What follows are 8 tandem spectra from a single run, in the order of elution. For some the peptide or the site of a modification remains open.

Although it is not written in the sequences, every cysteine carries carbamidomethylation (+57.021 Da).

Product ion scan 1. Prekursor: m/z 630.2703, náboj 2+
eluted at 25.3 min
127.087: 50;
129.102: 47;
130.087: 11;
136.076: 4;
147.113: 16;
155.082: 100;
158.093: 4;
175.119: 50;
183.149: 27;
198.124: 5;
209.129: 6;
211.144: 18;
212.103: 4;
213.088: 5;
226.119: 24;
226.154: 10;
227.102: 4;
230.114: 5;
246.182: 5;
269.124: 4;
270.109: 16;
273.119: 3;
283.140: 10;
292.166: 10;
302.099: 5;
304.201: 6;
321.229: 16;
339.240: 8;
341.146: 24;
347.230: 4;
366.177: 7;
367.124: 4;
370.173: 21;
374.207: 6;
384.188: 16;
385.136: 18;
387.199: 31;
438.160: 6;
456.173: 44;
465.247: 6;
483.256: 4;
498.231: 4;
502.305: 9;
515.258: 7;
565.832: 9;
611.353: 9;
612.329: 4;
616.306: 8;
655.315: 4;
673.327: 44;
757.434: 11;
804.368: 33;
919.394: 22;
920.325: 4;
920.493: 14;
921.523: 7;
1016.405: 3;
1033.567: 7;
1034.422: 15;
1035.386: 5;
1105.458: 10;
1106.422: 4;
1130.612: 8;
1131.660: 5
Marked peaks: 175.119: y1 +R; 387.199: y3 +PD; 515.258: y4 +Q; 616.306: y5 +T; 673.327: y6 +G; 804.368: y7 +M; 919.394: y8 +D; 1034.422: y9 +D; 1105.458: y10 +A; 155.082: b2 +[Delta:H(2)C(2)]-AG; 226.119: b3 +A; 341.146: b4 +D; 456.173: b5 +D; 158.093: y1-NH3; 273.119: y2-NH3; 370.173: y3-NH3; 498.231: y4-NH3; 655.315: y6-H2O; 1016.405: y9-H2O; 438.160: b5-H2O; 127.087: a2; 198.124: a3; 212.103: internal TQ-H2O; 213.088: internal PD; 230.114: internal TQ; 302.099: internal ADD; 384.188: internal GTQP
What it could be:
1) [Delta:H(2)C(2)]-AGADDMGTQPDR, probability 90%
Precursor mass error: +1.0 ppm; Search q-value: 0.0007; Protein: Surface antigen, putative (TDE_2735, Q73J41); Species: Treponema denticola

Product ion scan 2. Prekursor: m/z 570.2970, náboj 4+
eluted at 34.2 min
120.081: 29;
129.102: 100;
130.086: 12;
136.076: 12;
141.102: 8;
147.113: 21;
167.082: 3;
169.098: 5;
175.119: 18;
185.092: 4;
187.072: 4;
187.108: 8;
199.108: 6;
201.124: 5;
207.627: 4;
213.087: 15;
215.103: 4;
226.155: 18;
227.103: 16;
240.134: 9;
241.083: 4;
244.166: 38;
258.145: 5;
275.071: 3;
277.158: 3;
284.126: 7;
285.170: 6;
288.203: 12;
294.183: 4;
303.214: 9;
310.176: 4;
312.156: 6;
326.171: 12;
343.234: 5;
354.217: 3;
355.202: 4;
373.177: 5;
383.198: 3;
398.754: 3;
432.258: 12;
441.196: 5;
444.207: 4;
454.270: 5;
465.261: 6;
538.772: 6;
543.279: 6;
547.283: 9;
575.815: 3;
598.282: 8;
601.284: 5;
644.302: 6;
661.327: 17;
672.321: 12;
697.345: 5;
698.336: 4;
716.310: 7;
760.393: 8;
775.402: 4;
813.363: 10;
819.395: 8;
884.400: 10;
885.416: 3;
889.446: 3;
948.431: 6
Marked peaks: 147.113: y1 +K; 244.166: y2 +P; 343.234: y3 +V; 285.170: y5^2 +PE; 398.754: y7^2 +VK; 465.261: y12^3; 169.098: b2 +AP; 284.126: b3 +D; 383.198: b4 +V; 884.400: b8; 129.102: y1-H2O; 130.086: y1-NH3; 226.155: y2-H2O; 454.270: y4-H2O; 575.815: y10-H2O^2; 312.156: b6-NH3^2; 141.102: a2; 326.171: internal PEV; 354.217: internal PKQ; 441.196: internal PDVE; 598.282: internal PKQED; 698.336: internal PDVEKE
What it could be:
1) APDVEKEDPKQEDVKPEVPK at M+1, probability 90%
Formula: C99H161N25O36; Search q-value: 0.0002; Protein: Treponemal membrane protein, putative (TDE_2432, Q73JI6); Species: Treponema denticola

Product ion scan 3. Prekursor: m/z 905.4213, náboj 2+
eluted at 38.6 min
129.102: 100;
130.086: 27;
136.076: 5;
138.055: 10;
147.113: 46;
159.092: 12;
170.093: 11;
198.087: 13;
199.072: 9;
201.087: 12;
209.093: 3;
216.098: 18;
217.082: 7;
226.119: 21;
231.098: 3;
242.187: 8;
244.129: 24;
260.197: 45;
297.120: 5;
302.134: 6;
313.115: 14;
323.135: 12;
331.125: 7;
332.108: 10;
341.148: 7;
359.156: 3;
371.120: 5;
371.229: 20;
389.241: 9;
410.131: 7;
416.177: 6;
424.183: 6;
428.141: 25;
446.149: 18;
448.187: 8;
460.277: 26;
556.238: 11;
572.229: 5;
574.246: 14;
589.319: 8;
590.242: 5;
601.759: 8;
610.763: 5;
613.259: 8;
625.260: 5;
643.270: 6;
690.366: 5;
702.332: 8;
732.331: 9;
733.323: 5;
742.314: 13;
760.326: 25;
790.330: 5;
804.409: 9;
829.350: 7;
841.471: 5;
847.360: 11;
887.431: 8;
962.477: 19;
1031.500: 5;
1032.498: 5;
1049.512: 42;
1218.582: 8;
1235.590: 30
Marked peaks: 147.113: y1 +K; 260.197: y2 +L; 389.241: y3 +E; 460.277: y4 +A; 589.319: y5 +E; 690.366: y6 +T; 804.409: y7 +N; 962.477: y9 +GT; 1049.512: y10 +S; 1235.590: y11 +W; 216.098: b3 +GGT; 331.125: b4 +D; 446.149: b5 +D; 574.246: b6 +K; 760.326: b7 +W; 847.360: b8 +S; 424.183: b8^2; 610.763: b12^2; 129.102: y1-H2O; 130.086: y1-NH3; 242.187: y2-H2O; 371.229: y3-H2O; 1031.500: y10-H2O; 198.087: b3-H2O; 313.115: b4-H2O; 428.141: b5-H2O; 556.238: b6-H2O; 742.314: b7-H2O; 829.350: b8-H2O; 601.759: b12-H2O^2; 732.331: a7; 199.072: internal TD-H2O; 201.087: internal EA; 217.082: internal TD; 231.098: internal TE; 244.129: internal DK; 302.134: internal TEA; 332.108: internal TDD; 359.156: internal DDK; 416.177: internal NTEA; 159.092: imm. W; 1032.498: y10-H2O M+1
What it could be:
1) GGTDDKWSGTNTEAELK at M+1, probability 99%
Formula: C75H117N21O31; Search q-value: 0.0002; Protein: Sulfatase-modifying factor enzyme-like domain-containing protein (TDE_2269, Q73KE9); Species: Treponema denticola

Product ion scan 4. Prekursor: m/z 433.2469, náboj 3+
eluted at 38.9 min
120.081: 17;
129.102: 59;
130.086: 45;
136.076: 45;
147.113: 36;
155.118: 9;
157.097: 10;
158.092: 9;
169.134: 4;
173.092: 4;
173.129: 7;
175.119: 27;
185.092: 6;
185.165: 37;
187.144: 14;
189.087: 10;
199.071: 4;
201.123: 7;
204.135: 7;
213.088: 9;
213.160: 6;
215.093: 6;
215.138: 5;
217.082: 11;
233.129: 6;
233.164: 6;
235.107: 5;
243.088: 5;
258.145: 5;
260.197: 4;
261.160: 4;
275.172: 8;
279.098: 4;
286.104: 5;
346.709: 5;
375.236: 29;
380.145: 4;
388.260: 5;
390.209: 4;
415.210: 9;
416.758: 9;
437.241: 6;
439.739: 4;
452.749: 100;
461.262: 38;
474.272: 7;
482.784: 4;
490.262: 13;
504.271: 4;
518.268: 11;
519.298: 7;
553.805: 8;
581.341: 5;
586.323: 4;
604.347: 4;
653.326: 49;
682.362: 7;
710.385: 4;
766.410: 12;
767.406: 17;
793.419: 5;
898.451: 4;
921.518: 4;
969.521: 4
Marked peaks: 147.113: y1 +K; 275.172: y2 +Q; 604.347: y5 +KSN; 969.521: y8 +VEH; 201.123: b2 +VT; 129.102: y1-H2O; 130.086: y1-NH3; 258.145: y2-NH3; 173.129: a2
What it could be:
1) VTKVEHKSNQK, probability 30%

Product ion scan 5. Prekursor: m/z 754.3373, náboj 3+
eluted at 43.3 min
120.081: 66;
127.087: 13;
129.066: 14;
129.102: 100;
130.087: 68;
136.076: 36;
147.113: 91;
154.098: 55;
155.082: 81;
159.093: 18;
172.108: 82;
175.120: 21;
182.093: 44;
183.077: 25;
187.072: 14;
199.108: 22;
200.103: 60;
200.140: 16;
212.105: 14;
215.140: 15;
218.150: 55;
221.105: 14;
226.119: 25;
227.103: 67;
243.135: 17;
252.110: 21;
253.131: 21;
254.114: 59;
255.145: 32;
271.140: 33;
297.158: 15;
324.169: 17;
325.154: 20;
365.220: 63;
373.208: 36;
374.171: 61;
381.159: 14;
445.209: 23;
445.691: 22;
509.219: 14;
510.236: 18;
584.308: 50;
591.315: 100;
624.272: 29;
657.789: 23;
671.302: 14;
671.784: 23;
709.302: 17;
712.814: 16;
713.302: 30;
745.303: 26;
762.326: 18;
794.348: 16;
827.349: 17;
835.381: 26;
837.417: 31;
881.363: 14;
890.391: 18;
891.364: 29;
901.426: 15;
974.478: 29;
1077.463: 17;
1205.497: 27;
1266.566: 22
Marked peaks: 147.113: y1 +K; 218.150: y2 +A; 365.220: y3 +F; 591.315: y5 +PE; 200.103: b2 +QA; 271.140: b3 +A; 129.102: y1-H2O; 130.087: y1-NH3; 200.140: y2-H2O; 837.417: y7-CH4SO; 974.478: y8-CH4SO; 182.093: b2-H2O; 183.077: b2-NH3; 253.131: b3-H2O; 254.114: b3-NH3; 324.169: b4-H2O; 325.154: b4-NH3; 510.236: b6-H2O; 624.272: b7-H2O; 891.364: b9-NH3; 445.691: b9-H2O^2; 1205.497: b11-NH3; 671.784: b12-NH3^2; 745.303: b13-NH3^2; 172.108: a2; 129.066: internal AG; 187.072: internal GE; 199.108: internal PE-CO; 227.103: internal PE; 252.110: internal NH; 374.171: internal PEF; 445.209: internal PEFA; 120.081: imm. F; 136.076: imm. Y; 159.093: imm. W
What it could be:
1) QAAAGENHEWQHM[Oxidation]YPEFAK at M+1, probability 90%
Formula: C100H138N28O31S; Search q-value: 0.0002; Protein: Rubrerythrin (TDE_0434, Q73QK9); Species: Treponema denticola

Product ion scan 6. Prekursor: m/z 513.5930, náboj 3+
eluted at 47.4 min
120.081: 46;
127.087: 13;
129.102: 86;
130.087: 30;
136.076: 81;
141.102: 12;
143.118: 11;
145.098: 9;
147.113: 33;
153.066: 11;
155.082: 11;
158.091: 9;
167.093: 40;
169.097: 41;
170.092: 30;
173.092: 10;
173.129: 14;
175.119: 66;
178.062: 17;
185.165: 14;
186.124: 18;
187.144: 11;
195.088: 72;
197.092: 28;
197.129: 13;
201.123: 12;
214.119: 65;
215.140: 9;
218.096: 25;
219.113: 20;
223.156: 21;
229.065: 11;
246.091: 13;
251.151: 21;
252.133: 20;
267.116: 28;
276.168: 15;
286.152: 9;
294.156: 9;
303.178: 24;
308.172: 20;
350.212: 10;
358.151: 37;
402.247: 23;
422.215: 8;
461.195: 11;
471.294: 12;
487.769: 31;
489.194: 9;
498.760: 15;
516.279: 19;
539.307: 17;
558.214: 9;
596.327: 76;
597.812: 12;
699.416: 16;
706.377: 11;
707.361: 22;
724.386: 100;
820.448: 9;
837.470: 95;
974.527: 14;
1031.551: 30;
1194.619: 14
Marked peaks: 175.119: y1 +R; 303.178: y2 +Q; 402.247: y3 +V; 539.307: y4 +H; 596.327: y5 +G; 724.386: y6 +Q; 837.470: y7 +L; 974.527: y8 +H; 487.769: y8^2; 1031.551: y9 +G; 516.279: y9^2; 1194.619: y10 +Y; 597.812: y10^2; 214.119: b2 +VN; 158.091: y1-NH3; 286.152: y2-NH3; 707.361: y6-NH3; 820.448: y7-NH3; 197.092: b2-NH3; 186.124: a2; 167.093: internal GH-CO; 195.088: internal GH; 218.096: internal NM-CO; 223.156: internal HL-CO; 246.091: internal NM; 251.151: internal HL; 294.156: internal GHV; 308.172: internal GHL; 358.151: internal YGH; 422.215: internal QGHV; 489.194: internal MYGH; 136.076: imm. Y
What it could be:
1) VNMYGHLQGHVQR, probability 99%
Formula: C66H103N23O18S; Precursor mass error: -0.0 ppm; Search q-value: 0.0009; Protein: Cytoplasmic filament protein A (cfpA, Q73PF7); Species: Treponema denticola

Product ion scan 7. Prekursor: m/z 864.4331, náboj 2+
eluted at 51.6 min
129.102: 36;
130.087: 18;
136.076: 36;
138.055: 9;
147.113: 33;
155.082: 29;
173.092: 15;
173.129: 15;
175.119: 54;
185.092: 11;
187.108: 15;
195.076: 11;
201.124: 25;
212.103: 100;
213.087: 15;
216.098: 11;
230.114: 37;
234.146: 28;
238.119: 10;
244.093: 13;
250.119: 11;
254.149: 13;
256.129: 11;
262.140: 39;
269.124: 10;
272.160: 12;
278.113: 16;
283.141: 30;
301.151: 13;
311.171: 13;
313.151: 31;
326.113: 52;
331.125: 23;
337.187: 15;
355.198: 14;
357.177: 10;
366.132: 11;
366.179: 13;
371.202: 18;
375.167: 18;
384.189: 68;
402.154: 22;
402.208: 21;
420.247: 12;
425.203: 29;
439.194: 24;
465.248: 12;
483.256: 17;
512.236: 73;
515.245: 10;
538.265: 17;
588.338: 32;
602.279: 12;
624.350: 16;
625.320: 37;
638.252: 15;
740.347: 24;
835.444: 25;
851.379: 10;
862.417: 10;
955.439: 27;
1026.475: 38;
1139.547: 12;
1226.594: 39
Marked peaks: 147.113: y1 +K; 262.140: y2 +D; 425.203: y3 +Y; 512.236: y4 +S; 625.320: y5 +I; 740.347: y6 +D; 955.439: y8 +SQ; 1026.475: y9 +A; 1226.594: y11 +SI; 173.092: b2 +AT; 301.151: b3 +Q; 129.102: y1-H2O; 130.087: y1-NH3; 851.379: y7-NH3; 155.082: b2-H2O; 283.141: b3-H2O; 384.189: b4-H2O; 483.256: b5-H2O; 254.149: internal SIA-H2O; 272.160: internal SIA; 331.125: internal SQD; 357.177: internal QDI; 366.132: internal SYD; 136.076: imm. Y
What it could be:
1) ATQTVSIASQDISYDK at M+1, probability 99%
Formula: C73H119N19O29; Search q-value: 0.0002; Protein: Outer membrane protein beta-barrel domain-containing protein (TDE_2673, Q73JA2); Species: Treponema denticola

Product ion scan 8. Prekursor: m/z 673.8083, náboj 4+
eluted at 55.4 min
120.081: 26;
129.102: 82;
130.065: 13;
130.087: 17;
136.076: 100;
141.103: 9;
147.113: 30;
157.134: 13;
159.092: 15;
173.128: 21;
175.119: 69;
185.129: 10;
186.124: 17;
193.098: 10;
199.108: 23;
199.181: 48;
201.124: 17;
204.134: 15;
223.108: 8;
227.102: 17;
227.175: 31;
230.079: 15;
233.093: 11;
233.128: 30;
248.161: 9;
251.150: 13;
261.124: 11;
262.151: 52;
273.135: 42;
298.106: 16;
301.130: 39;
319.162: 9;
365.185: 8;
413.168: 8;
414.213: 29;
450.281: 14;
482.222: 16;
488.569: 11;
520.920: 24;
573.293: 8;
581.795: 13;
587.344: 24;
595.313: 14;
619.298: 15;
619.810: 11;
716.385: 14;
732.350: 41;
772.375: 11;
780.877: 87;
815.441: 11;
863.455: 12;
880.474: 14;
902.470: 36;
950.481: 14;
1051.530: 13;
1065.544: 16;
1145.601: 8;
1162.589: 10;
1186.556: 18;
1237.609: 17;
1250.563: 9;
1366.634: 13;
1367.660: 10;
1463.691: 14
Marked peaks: 175.119: y1 +R; 450.281: y3 +FK; 587.344: y4 +H; 716.385: y5 +E; 863.455: y6 +F; 950.481: y7 +S; 1051.530: y8 +T; 619.298: y10^2 +GE; 1366.634: y11 +E; 1463.691: y12 +P; 732.350: y12^2; 488.569: y12^3; 780.877: y13^2 +P; 520.920: y13^3; 301.130: b2 +NW; 414.213: b3 +I; 273.135: a2; 199.108: internal PE-CO; 227.102: internal PE; 230.079: internal ND; 413.168: internal PEGE; 120.081: imm. F; 159.092: imm. W
What it could be:
1) NWIENNDSSAPPEGETSFEHFKR at M+1, probability 95%
Formula: C117H167N33O41; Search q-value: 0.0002; Protein: Phosphoglycerate mutase family protein (TDE_2384, Q73K38); Species: Treponema denticola

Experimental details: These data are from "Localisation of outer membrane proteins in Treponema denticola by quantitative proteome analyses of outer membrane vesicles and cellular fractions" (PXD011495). Species sampled: Treponema denticola ATCC 35405. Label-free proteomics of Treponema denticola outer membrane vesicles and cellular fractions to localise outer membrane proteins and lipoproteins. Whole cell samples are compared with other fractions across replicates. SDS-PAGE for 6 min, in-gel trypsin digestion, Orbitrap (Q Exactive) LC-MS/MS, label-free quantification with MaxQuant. Conditions of this sample: strain: ATCC 35405. Protease: trypsin. For these measurements the instrument was Q Exactive and fragmentation was done by HCD.